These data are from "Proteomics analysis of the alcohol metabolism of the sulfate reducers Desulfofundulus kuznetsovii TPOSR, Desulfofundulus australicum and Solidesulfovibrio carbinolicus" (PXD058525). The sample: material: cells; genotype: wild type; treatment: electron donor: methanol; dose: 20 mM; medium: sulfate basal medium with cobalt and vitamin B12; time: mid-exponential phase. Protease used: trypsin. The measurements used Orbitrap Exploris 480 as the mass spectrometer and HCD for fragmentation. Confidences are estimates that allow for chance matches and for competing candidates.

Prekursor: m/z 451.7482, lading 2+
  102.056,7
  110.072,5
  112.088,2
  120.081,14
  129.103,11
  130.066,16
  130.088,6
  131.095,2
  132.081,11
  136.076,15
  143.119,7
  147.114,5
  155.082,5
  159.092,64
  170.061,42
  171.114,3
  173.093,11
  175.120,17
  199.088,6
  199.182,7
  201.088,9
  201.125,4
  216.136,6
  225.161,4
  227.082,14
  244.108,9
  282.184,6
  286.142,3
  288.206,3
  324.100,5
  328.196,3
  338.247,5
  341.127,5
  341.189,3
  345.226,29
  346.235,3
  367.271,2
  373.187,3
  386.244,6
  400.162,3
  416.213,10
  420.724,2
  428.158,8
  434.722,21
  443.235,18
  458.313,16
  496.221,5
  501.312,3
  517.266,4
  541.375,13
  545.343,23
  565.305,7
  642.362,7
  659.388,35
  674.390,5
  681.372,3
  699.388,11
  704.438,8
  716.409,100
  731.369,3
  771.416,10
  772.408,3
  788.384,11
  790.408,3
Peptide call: WGNSIGLR
Posterior probability: 0.85
Alternative assignments: WGNSLGIR (0.10)
PTMs: none
Formula: C40H63N13O11
Mass error: +5.4 ppm
Cleavages seen: 7 of 7
Neutral mass: 901.482 Da
Fragment ions for the leading candidate:
  102.056,7 (unassigned)
  110.072,5 (unassigned)
  112.088,2 (imm. R-17)
  120.081,14 (unassigned)
  129.103,11 (unassigned)
  130.066,16 (unassigned)
  130.088,6 (unassigned)
  131.095,2 (unassigned)
  132.081,11 (unassigned)
  136.076,15 (unassigned)
  143.119,7 (IG-28 internal)
  147.114,5 (unassigned)
  155.082,5 (unassigned)
  159.092,64 (imm. W)
  170.061,42 (unassigned)
  171.114,3 (IG internal)
  173.093,11 (unassigned)
  175.120,17 (y(1))
  199.088,6 (unassigned)
  199.182,7 (unassigned)
  201.088,9 (unassigned)
  201.125,4 (SI internal)
  216.136,6 (unassigned)
  225.161,4 (unassigned)
  227.082,14 (unassigned)
  244.108,9 (b(2))
  282.184,6 (unassigned)
  286.142,3 (unassigned)
  288.206,3 (y(2))
  324.100,5 (unassigned)
  328.196,3 (y(3)-17)
  338.247,5 (unassigned)
  341.127,5 (b(3)-17)
  341.189,3 (unassigned)
  345.226,29 (y(3))
  346.235,3 (unassigned)
  367.271,2 (unassigned)
  373.187,3 (unassigned)
  386.244,6 (unassigned)
  400.162,3 (unassigned)
  416.213,10 (unassigned)
  420.724,2 (unassigned)
  428.158,8 (b(4)-17)
  434.722,21 (unassigned)
  443.235,18 (prec-17^2+)
  458.313,16 (y(4))
  496.221,5 (unassigned)
  501.312,3 (unassigned)
  517.266,4 (unassigned)
  541.375,13 (unassigned)
  545.343,23 (y(5))
  565.305,7 (unassigned)
  642.362,7 (y(6)-17)
  659.388,35 (y(6))
  674.390,5 (unassigned)
  681.372,3 (unassigned)
  699.388,11 (y(7)-17)
  704.438,8 (unassigned)
  716.409,100 (y(7))
  731.369,3 (unassigned)
  771.416,10 (unassigned)
  772.408,3 (unassigned)
  788.384,11 (unassigned)
  790.408,3 (unassigned)